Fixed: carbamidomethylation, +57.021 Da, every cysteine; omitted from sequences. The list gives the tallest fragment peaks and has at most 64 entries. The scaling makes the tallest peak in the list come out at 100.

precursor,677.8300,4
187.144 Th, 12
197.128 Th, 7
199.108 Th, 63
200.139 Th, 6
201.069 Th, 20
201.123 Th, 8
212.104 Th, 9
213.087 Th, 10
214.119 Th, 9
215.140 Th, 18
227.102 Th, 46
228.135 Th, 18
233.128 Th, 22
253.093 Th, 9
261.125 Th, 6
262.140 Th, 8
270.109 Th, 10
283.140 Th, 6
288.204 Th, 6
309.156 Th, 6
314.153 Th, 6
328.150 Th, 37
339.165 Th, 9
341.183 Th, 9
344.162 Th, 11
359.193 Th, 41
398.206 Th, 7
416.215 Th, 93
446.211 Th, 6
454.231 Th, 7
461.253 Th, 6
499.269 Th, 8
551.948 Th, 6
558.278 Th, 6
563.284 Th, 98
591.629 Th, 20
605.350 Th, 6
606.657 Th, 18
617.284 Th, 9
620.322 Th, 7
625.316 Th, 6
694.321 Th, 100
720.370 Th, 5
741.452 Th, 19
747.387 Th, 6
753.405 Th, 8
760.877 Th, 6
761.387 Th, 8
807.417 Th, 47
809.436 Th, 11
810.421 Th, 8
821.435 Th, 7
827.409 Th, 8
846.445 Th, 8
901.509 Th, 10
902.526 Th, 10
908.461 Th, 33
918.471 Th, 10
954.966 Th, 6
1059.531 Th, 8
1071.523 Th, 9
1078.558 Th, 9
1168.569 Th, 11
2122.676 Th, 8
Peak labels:
187.144  internal TI-CO
197.128  internal TI-H2O
199.108  b2+
213.087  internal PD
215.140  internal TI
227.102  internal PE
233.128  internal PY-CO
253.093  internal HD
261.125  internal PY
262.140  y2+
270.109  internal GPD
328.150  b3+
341.183  y3-H2O+
359.193  y3+
398.206  y4-H2O+
416.215  y4+
446.211  y8-NH3++
563.284  y5+
694.321  y6+
807.417  y7+
908.461  y8+
1071.523  y9+
1168.569  y10+
Putative peptide: TPELN[Deamidated]LDQFHDKTPYTIMFGPDK - 0.60; else TPELNLDQ[Deamidated]FHDKTPYTIMFGPDK - 0.30
These differ only in where the modification sits.
Neutral mass: 2707.291 Da

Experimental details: The sample under study is from Homo sapiens. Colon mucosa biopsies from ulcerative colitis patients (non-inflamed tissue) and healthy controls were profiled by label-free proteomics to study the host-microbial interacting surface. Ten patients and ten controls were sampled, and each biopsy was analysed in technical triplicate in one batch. The sample: material: colon mucosa biopsy (sigmoid); clinical group: healthy control; method: nanoLC C18, Q Exactive Plus, positive DDA, label-free. Enzyme used for proteolysis: trypsin. Ions fragmented via HCD.